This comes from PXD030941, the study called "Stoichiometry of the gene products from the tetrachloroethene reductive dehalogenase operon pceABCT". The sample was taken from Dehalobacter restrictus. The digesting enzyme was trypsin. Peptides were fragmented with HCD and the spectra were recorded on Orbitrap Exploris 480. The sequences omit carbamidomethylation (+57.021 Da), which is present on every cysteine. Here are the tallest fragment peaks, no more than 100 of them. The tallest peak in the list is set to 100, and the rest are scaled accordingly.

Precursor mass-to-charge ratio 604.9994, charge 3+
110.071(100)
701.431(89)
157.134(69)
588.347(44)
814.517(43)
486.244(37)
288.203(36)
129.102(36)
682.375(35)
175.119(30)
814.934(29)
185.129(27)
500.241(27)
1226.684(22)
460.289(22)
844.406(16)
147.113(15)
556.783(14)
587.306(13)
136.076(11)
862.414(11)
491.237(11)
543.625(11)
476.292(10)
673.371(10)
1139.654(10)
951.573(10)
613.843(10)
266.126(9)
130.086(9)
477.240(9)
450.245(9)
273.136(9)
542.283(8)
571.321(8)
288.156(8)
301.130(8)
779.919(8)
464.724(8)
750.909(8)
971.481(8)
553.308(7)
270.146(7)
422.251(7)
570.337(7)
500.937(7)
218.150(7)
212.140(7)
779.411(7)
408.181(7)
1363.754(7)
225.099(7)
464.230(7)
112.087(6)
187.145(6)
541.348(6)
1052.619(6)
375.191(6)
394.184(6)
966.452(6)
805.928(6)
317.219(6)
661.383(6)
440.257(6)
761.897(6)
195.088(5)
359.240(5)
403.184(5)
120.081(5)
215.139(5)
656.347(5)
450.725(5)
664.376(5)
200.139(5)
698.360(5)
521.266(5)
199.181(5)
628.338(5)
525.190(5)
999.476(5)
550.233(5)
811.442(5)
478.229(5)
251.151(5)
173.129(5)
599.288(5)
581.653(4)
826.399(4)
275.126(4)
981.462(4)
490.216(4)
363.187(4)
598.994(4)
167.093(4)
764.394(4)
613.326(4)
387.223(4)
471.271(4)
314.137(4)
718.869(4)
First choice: AIAGHHSSTHLLQTALR
Confidence in the match: 99%
Modified residues: none | Molecular formula: C78H129N27O23 | Matched intensity: 69% | Backbone bonds with an ion: 15 of 16 | Protein match: Alanine--tRNA ligase (alaS, A0A857DI90) | Taxon: Dehalobacter restrictus | Precursor neutral mass: 1811.976 Da
Peaks accounted for: 110.071 immonium H; 701.431 y6; 157.134 a2; 588.347 y5; 814.517 y7; 288.203 y2; 682.375 y12 2+; 175.119 y1; 814.934 y15 2+; 185.129 b2; 500.241 b10 2+; 1226.684 y11; 460.289 y4; 844.406 b9-H2O; 556.783 b11 2+; 587.306 b6; 862.414 b9; 491.237 b10-H2O 2+; 543.625 y15 3+; 476.292 y8 2+; 673.371 y12-H2O 2+; 1139.654 y10; 951.573 y8; 613.843 y11 2+; 266.126 int. AGH; 450.245 b5; 571.321 y5-NH3; 779.919 y14 2+ isotope; 750.909 y13 2+; 971.481 a10; 422.251 a5; 779.411 y14 2+; 1363.754 y12; 225.099 int. HS; 112.087 immonium R-NH3; 1052.619 y9; 805.928 y15-H2O 2+; 195.088 int. GH; 359.240 y3; 403.184 int. AGHH; 999.476 b10; 251.151 int. HL; 275.126 int. HH; 981.462 b10-H2O; 598.994 p-H2O 3+; 167.093 int. GH-CO; 613.326 b12 2+; 718.869 b14-H2O 2+